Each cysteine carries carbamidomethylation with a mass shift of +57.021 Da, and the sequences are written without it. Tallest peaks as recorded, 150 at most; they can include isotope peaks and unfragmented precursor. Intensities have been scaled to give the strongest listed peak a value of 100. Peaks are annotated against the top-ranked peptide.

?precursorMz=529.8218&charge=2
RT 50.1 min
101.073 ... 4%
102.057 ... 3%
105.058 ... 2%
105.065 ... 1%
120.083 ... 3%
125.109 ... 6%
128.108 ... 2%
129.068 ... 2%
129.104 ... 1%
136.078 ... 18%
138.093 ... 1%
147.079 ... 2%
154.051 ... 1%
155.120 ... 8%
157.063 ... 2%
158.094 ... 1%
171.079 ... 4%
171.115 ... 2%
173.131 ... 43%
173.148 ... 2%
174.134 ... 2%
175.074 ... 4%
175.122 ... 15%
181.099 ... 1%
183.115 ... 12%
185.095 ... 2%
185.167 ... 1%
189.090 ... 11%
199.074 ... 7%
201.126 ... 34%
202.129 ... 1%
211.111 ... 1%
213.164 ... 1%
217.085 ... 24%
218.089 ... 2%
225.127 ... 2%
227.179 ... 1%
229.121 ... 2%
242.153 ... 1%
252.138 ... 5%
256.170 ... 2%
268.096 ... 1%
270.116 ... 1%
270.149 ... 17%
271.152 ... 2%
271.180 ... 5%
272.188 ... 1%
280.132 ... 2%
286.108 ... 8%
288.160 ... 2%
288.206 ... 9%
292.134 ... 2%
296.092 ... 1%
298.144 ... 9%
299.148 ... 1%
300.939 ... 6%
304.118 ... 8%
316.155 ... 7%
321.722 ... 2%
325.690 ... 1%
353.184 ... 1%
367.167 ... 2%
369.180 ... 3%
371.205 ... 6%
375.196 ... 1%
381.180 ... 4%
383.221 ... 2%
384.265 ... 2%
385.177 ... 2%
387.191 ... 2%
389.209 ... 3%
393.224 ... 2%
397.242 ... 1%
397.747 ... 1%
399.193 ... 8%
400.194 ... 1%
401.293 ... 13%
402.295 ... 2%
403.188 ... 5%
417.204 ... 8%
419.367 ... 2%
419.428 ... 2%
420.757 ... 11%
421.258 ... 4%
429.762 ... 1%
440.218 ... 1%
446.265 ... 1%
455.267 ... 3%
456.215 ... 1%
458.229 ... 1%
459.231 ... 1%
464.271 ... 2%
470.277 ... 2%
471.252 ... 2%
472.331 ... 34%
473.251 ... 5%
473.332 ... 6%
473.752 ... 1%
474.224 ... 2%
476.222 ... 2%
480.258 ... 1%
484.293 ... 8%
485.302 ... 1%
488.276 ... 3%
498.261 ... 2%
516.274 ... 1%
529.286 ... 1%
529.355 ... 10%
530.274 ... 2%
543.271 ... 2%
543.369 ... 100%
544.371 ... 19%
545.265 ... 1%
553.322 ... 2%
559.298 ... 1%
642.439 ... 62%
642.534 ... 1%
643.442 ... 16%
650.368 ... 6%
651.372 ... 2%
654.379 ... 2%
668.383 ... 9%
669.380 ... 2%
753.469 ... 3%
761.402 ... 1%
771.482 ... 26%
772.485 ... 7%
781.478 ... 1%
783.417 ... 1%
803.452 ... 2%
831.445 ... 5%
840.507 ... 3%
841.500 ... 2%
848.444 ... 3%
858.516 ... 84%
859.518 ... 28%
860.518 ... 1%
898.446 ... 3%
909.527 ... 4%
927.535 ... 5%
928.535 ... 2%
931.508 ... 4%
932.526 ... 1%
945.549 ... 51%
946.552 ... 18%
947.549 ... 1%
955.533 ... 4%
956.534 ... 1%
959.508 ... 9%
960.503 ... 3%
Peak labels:
y1: 175.122
y2: 288.206
y3: 401.293
y4: 472.331
y5: 543.369
y5^2: 272.188
y6: 642.439
y6^2: 321.722
y7: 771.482
y8: 858.516
y8^2: 429.762
y9: 945.549
b2: 201.126
b3: 288.160
b4: 417.204
b5: 516.274
y1-NH3: 158.094
y2-NH3: 271.180
y3-NH3: 384.265
y7-H2O: 753.469
y8-H2O: 840.507
y8-H2O^2: 420.757
y9-H2O: 927.535
y9-H2O^2: 464.271
b2-H2O: 183.115
b3-H2O: 270.149
b4-H2O: 399.193
b5-H2O: 498.261
a2: 173.131
a4: 389.209
a5: 488.276
internal SS-CO: 147.079
internal SS-H2O: 157.063
internal VA: 171.115
internal SS: 175.074
internal SE-CO: 189.090
internal SE-H2O: 199.074
internal EV-H2O: 211.111
internal SE: 217.085
internal IL: 227.179
internal EV: 229.121
internal VAA: 242.153
internal AAI: 256.170
internal SSE-H2O: 286.108
internal SEV-H2O: 298.144
internal SSE: 304.118
internal SEV: 316.155
internal SEVA: 387.191
internal SSEV: 403.188
imm. E: 102.057
a2 isotope: 174.134
b2 isotope: 202.129
internal SE isotope: 218.089
b3-H2O isotope: 271.152
internal SEV-H2O isotope: 299.148
b4-H2O isotope: 400.194
y3 isotope: 402.295
y8-H2O^2 isotope: 421.258
y4 isotope: 473.332
y5 isotope: 544.371
y6 isotope: 643.442
y7 isotope: 772.485
y8 isotope: 859.518
y8 2nd isotope: 860.518
y9-H2O isotope: 928.535
y9 isotope: 946.552
y9 2nd isotope: 947.549
Top hit: LSSEVAAILR [confident, 99%]
PTMs: none; Calculated monoisotopic mass: 1057.6132 Da; Matched intensity: 78%; Protein match: Large ribosomal subunit protein uL13 (rplM, A0A1D2KUI6); Protein positions: 29-38; Species: Brochothrix thermosphacta

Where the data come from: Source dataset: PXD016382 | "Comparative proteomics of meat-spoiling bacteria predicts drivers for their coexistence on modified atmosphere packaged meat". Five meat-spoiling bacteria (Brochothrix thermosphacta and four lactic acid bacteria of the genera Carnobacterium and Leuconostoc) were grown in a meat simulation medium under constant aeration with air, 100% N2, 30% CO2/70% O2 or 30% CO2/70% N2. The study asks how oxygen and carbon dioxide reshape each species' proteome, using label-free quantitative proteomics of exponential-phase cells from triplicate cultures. Sample details: material: bacterial cells; medium: meat simulation medium; time: exponential growth phase. For digestion, trypsin was used. The peptide ions were fragmented by HCD; the mass spectrometer was Q Exactive HF-X.